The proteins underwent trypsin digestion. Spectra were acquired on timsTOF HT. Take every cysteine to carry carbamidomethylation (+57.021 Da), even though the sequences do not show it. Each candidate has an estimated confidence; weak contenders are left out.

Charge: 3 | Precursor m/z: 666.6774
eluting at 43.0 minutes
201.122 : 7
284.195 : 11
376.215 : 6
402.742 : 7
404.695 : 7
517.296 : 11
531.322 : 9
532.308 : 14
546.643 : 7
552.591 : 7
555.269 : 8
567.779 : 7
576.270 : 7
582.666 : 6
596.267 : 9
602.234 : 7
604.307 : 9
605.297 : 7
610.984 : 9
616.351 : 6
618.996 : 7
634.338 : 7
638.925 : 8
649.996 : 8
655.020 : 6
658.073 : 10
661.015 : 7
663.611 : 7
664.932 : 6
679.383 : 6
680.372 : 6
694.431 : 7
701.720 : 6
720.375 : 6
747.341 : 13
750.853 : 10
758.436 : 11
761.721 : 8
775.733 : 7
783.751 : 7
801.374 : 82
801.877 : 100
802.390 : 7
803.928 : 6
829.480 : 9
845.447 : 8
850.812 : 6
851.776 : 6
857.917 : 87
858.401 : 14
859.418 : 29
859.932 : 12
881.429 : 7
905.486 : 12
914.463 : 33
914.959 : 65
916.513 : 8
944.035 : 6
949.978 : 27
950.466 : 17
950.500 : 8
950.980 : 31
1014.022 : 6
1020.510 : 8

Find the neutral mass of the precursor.
1997.010 Da, from (m/z − 1.00728) × 3.

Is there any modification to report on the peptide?
None.

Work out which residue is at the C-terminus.
The residue is lysine (K).

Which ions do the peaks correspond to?
284.195 is b3, 532.308 is y6, 679.383 is y7, 750.853 is y14++, 801.374 is y15++, 801.877 is y15++ isotope, 857.917 is y16++, 905.486 is y9, 914.463 is y17++, 914.959 is y17++ isotope, 949.978 is y18++, 1020.510 is y10

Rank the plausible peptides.
#1 VAIITDEHVDPEFGTGAVK 0.99

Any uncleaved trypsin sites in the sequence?
Zero missed sites.

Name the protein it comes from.
Valine--tRNA ligase (NEF87_001829, A0ABY6HSJ9), residues 282 to 300.

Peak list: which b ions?
b3.